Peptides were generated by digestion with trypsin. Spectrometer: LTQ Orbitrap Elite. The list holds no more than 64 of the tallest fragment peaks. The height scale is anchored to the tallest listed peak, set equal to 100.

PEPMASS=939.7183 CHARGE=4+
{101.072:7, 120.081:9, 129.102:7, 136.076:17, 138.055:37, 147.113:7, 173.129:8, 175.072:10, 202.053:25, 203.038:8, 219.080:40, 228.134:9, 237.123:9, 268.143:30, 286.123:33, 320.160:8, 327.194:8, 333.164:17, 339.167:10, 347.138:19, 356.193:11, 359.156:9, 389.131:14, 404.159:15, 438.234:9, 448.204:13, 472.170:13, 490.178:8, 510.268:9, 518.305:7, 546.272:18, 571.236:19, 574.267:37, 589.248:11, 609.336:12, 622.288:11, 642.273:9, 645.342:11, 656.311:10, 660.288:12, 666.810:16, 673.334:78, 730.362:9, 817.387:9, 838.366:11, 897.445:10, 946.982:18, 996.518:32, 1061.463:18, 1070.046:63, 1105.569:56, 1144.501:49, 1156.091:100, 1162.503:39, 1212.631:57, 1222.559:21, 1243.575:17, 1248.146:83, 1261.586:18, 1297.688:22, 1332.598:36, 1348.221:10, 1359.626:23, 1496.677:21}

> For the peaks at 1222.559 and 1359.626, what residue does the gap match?
The match is histidine (H): gap 137.067, residue mass 137.059.

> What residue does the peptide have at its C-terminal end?
That is lysine (K).

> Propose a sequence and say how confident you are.
  AM[+15.9949]QGGLVGSDETVALTAFVVIALHHGLDVFQDDDAK (prob. 99%)

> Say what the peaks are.
1156.09,y_21(2+)
1248.15,y_23(2+)
673.33,b_7
1070.05,y_19(2+)
1212.63,y_22(2+)
1105.57,y_20(2+)
1144.50,b_12-H2O
219.08,b_2
1162.50,b_12
574.27,b_6
1332.60,b_14
996.52,y_18(2+)
1359.63,y_12
1297.69,y_24(2+)
1496.68,y_13
1222.56,y_11
347.14,b_3
546.27,a_6
946.98,y_17(2+)
1061.46,b_11
1261.59,b_13
1243.58,b_13-H2O
404.16,b_4
389.13,internal GSDE
448.20,y_4
609.34,b_7-CH4SO
356.19,internal QGGL
838.37,y_7
645.34,a_7
656.31,b_7-NH3
1348.22,y_25(2+)
897.45,y_16(2+)
817.39,b_9
510.27,b_6-CH4SO
228.13,internal GGL
730.36,b_8
359.16,internal VGSD
120.08,immonium F
320.16,internal TAF
129.10,y_1-H2O
147.11,y_1
101.07,immonium Q